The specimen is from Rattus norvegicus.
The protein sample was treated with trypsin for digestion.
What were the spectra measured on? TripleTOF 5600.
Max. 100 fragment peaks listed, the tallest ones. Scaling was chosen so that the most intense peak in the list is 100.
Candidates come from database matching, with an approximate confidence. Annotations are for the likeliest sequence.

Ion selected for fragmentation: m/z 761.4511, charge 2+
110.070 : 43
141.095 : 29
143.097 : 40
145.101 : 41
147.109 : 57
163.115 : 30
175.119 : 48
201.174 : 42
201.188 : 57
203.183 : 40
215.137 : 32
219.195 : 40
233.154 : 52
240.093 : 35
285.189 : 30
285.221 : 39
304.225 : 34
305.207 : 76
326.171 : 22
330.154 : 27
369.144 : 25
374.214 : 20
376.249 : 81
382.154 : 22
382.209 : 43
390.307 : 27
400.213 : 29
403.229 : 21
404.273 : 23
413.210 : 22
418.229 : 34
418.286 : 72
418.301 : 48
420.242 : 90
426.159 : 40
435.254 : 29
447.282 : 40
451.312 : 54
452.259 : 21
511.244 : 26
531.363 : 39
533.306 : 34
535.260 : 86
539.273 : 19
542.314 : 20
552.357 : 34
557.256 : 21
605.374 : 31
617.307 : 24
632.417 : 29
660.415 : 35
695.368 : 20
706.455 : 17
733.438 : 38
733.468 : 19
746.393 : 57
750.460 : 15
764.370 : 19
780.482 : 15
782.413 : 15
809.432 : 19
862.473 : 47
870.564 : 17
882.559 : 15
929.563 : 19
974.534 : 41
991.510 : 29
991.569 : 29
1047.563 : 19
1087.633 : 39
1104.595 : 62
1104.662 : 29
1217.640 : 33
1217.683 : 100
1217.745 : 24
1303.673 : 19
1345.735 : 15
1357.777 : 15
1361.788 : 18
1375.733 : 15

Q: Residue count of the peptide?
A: The peptide is 10 residues long.

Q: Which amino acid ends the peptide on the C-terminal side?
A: R, that is, arginine.

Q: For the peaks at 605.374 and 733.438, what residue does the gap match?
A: Gap: 128.064 | Match: glutamine (Q) | Residue mass: 128.059

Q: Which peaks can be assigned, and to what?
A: 175.119 is y(1), 605.374 is y(5), 733.438 is y(6), 862.473 is y(7), 991.510 is y(8), 1104.595 is y(9), 418.301 is b(1), 660.415 is b(3), 974.534 is b(6), 1087.633 is b(7), 1217.683 is b(8)-NH3, 390.307 is a(1), 632.417 is a(3)

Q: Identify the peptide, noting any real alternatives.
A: (itraq8)-LLEEQGIFLR (99%)

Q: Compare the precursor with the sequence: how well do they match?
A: We calculate m/z 761.4507, so the error is +0.5 ppm.

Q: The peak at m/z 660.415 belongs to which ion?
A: m/z 660.415 = b(3); the first 3 residues (LLE), charge 1+.

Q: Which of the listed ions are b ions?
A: b1, b3, b6 and b7.

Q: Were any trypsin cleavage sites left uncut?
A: No, none.